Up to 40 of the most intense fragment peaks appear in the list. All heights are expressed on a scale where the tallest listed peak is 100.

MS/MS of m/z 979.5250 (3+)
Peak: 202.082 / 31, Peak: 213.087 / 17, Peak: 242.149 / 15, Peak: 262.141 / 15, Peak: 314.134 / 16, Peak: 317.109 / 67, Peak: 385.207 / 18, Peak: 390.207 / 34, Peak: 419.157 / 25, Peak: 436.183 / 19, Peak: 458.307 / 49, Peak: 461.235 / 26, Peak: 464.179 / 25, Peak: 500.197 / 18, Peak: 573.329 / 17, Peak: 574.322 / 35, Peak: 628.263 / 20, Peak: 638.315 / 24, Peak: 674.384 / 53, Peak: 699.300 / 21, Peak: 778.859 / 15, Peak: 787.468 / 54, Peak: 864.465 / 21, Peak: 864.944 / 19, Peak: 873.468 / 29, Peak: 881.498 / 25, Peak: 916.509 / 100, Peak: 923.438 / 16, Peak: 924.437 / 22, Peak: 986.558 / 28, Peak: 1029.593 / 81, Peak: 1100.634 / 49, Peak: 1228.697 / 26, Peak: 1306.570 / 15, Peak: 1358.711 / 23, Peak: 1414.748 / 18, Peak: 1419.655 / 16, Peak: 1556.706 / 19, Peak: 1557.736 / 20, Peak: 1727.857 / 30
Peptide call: LGVDVGNLLISQPDTGEQALEITDALVR 90%
Modified residues: none
Theoretical neutral mass: 2935.5502 Da
Share of listed intensity explained: 51%
Cleavages seen: 12 of 27
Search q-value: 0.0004
Residues the ladder does not order: L1-D4, V5-L9, I10-Q12, P13-T15, G16-E17, A25-R28
Annotated peaks:
- internal PD, 213.087
- internal PDT, 314.134
- b4+, 385.207
- y4+, 458.307
- internal PDTGE, 500.197
- y5+, 573.329
- b7-NH3+, 638.315
- y6+, 674.384
- y7+, 787.468
- b9+, 881.498
- y8+, 916.509
- y9+, 1029.593
- y10+, 1100.634
- y11+, 1228.697
- y13+, 1414.748
- y16+, 1727.857
Apparently also in the isolation window: SVFDLAALGEYTIHLDC[Carbamidomethyl]DVLQADGGTR [z=3] - y4+ 390.207, y12+ 1306.570, y13+ 1419.655, y14+ 1556.706

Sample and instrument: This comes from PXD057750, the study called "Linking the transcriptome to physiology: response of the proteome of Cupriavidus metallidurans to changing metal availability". Species: Cupriavidus metallidurans CH34. The sample: medium: Tris-buffered mineral salt medium with sodium gluconate. Cleavage enzyme: trypsin. Spectra from Orbitrap Exploris 480, fragmentation method HCD.